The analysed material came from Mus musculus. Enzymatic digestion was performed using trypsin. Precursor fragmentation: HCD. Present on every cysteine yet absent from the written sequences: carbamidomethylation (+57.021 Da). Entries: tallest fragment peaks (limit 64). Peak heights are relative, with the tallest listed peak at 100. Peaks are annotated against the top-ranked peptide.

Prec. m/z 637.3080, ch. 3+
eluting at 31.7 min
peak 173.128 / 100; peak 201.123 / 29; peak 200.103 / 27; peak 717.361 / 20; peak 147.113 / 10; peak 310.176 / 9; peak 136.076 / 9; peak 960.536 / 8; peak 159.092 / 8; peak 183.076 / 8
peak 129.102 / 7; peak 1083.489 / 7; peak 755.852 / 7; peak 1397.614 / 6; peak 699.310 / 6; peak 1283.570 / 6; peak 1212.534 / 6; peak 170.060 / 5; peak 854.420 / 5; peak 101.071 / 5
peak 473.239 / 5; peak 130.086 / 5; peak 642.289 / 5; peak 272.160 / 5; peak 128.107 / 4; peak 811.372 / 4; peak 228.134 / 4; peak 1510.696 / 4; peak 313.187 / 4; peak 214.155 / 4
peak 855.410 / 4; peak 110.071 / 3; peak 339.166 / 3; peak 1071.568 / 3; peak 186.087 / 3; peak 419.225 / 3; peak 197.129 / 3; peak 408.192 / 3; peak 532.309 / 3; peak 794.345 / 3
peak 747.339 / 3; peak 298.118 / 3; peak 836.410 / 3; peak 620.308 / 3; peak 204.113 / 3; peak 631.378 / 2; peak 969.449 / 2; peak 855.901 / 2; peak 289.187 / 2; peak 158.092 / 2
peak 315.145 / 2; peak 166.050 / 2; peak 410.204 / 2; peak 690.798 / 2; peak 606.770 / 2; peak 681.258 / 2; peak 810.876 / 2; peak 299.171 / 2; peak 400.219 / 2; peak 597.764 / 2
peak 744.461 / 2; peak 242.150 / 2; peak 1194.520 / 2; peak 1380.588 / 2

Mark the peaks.
101.071 (Imm-Q); 110.071 (Imm-H); 129.102 (y1-H2O); 130.086 (y1-NH3); 136.076 (Imm-Y); 147.113 (y1); 158.092 (NA-CO internal); 173.128 (a2); 186.087 (NA internal); 200.103 (AQ internal); 201.123 (b2); 214.155 (QL-CO internal); 228.134 (LN internal); 242.150 (QL internal); 272.160 (b3); 299.171 (LNA internal); 310.176 (y2); 313.187 (IAQ internal); 400.219 (b4); 408.192 (PFY internal); 473.239 (y3); 597.764 (y9-H2O(2+)); 606.770 (y9(2+)); 620.308 (y4); 642.289 (y10(2+)); 690.798 (y11-NH3(2+)); 699.310 (y11(2+)); 717.361 (y5); 747.339 (y12-NH3(2+)); 755.852 (y12(2+)); 810.876 (y13-H2O(2+)); 811.372 (y13-NH3(2+)); 854.420 (y6); 969.449 (y7); 1083.489 (y8); 1194.520 (y9-H2O); 1212.534 (y9); 1283.570 (y10); 1380.588 (y11-NH3); 1397.614 (y11); 1510.696 (y12)

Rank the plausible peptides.
SIAQLNAENDHPFYYK
Confidence: 99%